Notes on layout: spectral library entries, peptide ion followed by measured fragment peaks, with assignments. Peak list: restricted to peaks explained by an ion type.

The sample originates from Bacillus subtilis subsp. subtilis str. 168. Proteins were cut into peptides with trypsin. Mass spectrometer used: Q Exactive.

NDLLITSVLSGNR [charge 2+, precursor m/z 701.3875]
(175.119 50) (y1)
(199.180 48) (internal LL-CO)
(202.082 66) (a2)
(212.066 18) (b2-H2O)
(227.175 32) (internal LL)
(230.077 481) (b2)
(315.166 117) (a3)
(325.151 38) (b3-H2O)
(326.136 47) (b3-NH3)
(328.225 16) (internal LIT)
(343.161 999) (b3)
(346.184 39) (y3)
(416.188 25) (y4-NH3)
(433.214 102) (y4)
(439.220 26) (b4-NH3)
(456.247 225) (b4)
(546.298 141) (y5)
(645.370 50) (y6)
(732.401 213) (y7)
(815.440 22) (y8-H2O)
(816.420 17) (y8-NH3)
(833.449 668) (y8)
(929.503 35) (y9-NH3)
(946.531 685) (y9)
(1059.614 369) (y10)
(1172.690 22) (y11)
P(correct): 0.99